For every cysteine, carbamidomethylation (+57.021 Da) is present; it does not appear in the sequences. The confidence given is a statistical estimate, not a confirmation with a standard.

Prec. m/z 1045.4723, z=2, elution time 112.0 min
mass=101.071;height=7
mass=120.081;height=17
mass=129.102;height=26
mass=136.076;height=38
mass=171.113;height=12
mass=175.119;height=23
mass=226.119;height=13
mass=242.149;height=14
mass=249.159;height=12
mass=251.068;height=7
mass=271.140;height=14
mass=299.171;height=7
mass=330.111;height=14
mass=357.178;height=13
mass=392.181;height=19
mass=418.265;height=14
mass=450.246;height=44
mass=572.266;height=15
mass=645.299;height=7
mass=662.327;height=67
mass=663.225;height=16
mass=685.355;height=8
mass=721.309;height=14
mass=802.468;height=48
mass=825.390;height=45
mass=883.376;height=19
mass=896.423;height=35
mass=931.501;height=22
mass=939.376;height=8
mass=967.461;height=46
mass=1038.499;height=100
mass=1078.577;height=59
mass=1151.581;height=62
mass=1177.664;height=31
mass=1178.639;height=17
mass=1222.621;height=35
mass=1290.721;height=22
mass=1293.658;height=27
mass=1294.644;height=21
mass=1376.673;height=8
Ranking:
  LYDEEM[Oxidation]AAIAAAYPDQFR	90%
Modifications: oxidation on M6; Elemental formula: C93H136N22O31S; Calculated mass: 2088.9463 Da; Precursor error: -7.8 ppm; Intensity explained: 58%; Species: Chlorella vulgaris; Neutral mass: 2088.930 Da
Ions assigned: 175.119 y1, 450.246 y3, 662.327 y5, 825.390 y6, 896.423 y7, 967.461 y8, 1038.499 y9, 1151.581 y10, 1222.621 y11, 1293.658 y12, 392.181 b3, 939.376 b8, 645.299 y5-NH3, 249.159 a2, 101.071 immonium Q, 120.081 immonium F, 136.076 immonium Y

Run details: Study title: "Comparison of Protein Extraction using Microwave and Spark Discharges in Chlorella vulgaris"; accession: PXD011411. The sample material stems from Chlorella vulgaris. The study compares protein extraction from the green alga Chlorella vulgaris by classical microwave treatment and by a self-developed spark discharge (plasma), and looks at protein modifications to judge which method is gentler. Proteins were recovered from the supernatant and the pellet, processed either directly after treatment or after 2 h incubation on ice. Conditions of this sample: material: whole cells; treatment: spark discharge; extract: pellet; time: directly processed. Enzyme: trypsin. Fragmentation by HCD; spectra measured on Q Exactive.